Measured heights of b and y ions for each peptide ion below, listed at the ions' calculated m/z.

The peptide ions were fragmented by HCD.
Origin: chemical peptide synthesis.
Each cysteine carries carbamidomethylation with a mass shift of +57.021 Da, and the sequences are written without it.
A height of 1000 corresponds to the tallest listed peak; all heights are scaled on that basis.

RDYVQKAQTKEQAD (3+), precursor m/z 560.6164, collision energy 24
(134.045 215) "y1"
(205.082 369) "y2"
(267.637 31) "b4++"
(272.135 108) "b2"
(331.666 77) "b5++"
(333.140 77) "y3"
(395.714 77) "b6++"
(410.196 46) "y7++"
(431.233 769) "b7++"
(435.199 185) "b3"
(445.714 123) "y8++"
(462.183 31) "y4"
(495.262 400) "b8++"
(509.762 277) "y9++"
(534.267 754) "b4"
(545.786 369) "b9++"
(573.791 62) "y10++"
(590.278 139) "y5"
(609.833 292) "b10++"
(662.326 1000) "b5"
(674.354 277) "b11++"
(691.326 446) "y6"
(704.857 92) "y12++"
(738.384 477) "b12++"
(762.370 15) "y13++"
(773.902 185) "b13++"
(790.421 338) "b6"
(819.384 354) "y7"
(861.458 46) "b7"
(890.421 446) "y8"
(1018.516 92) "y9"

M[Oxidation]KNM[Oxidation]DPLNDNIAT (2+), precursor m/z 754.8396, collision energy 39
(120.066 310) "y1"
(191.103 240) "y2"
(276.138 460) "b2"
(375.151 310) "b6++"
(390.181 260) "b3"
(431.694 80) "b7++"
(488.715 80) "b8++"
(537.216 430) "b4"
(546.228 200) "b9++"
(603.250 50) "b10++"
(652.243 1000) "b5"
(749.296 90) "b6"
(862.380 250) "b7"
(976.423 70) "b8"
(1091.450 80) "b9"
(1205.493 90) "b10"

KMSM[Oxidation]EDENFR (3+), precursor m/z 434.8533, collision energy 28
(175.119 833) "y1"
(260.143 192) "b2"
(312.130 90) "b5++"
(322.187 590) "y2"
(340.654 38) "y5++"
(347.175 231) "b3"
(369.643 77) "b6++"
(436.230 1000) "y3"
(494.210 282) "b4"
(565.273 693) "y4"
(623.253 231) "b5"
(680.300 359) "y5"
(738.280 244) "b6"
(809.342 77) "y6"

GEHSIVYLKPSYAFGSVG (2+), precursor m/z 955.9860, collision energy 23
(175.108 67) "y2"
(319.161 33) "y4"
(324.130 367) "b3"
(411.162 333) "b4"
(466.230 200) "y5"
(524.246 500) "b5"
(537.267 67) "y6"
(623.315 933) "b6"
(723.375 133) "b13++"
(786.378 467) "b7"
(796.909 467) "b14++"
(825.420 300) "b15++"
(862.954 300) "y16++"
(868.936 1000) "b16++"
(884.415 600) "y9"
(899.462 867) "b8"
(918.470 733) "b17++"
(1012.510 433) "y10"
(1027.557 367) "b9"
(1125.594 267) "y11"
(1211.642 33) "b11"
(1288.657 567) "y12"
(1374.705 100) "b12"
(1387.726 600) "y13"
(1445.742 167) "b13"
(1500.810 133) "y14"
(1587.842 133) "y15"
(1592.811 67) "b14"

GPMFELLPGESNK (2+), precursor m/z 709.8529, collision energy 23
(147.113 10) "y1"
(155.081 60) "b2"
(261.156 10) "y2"
(286.122 90) "b3"
(348.188 50) "y3"
(433.190 80) "b4"
(477.230 10) "y4"
(534.252 50) "y5"
(562.233 130) "b5"
(567.295 10) "y10++"
(631.305 1000) "y6"
(632.816 10) "y11++"
(675.317 220) "b6"
(681.342 30) "y12++"
(744.389 320) "y7"
(788.401 460) "b7"
(857.473 250) "y8"
(885.454 20) "b8"
(986.515 230) "y9"
(1071.518 30) "b10"
(1133.584 190) "y10"
(1264.624 50) "y11"

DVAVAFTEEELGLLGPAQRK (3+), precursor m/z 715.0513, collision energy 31
(147.113 20) "y1"
(215.103 860) "b2"
(286.140 1000) "b3"
(303.214 40) "y2"
(328.696 20) "y6++"
(385.208 200) "b4"
(431.272 30) "y3"
(456.245 70) "b5"
(526.832 20) "y10++"
(591.354 20) "y11++"
(599.362 140) "y5"
(655.875 70) "y12++"
(656.384 480) "y6"
(720.396 110) "y13++"
(769.468 210) "y7"
(770.920 280) "y14++"
(844.454 440) "y15++"
(879.973 900) "y16++"
(882.552 60) "y8"
(929.507 270) "y17++"
(939.573 270) "y9"
(965.026 430) "y18++"
(1052.657 90) "y10"
(1181.700 70) "y11"
(1310.743 50) "y12"
(1439.785 40) "y13"
(1540.833 30) "y14"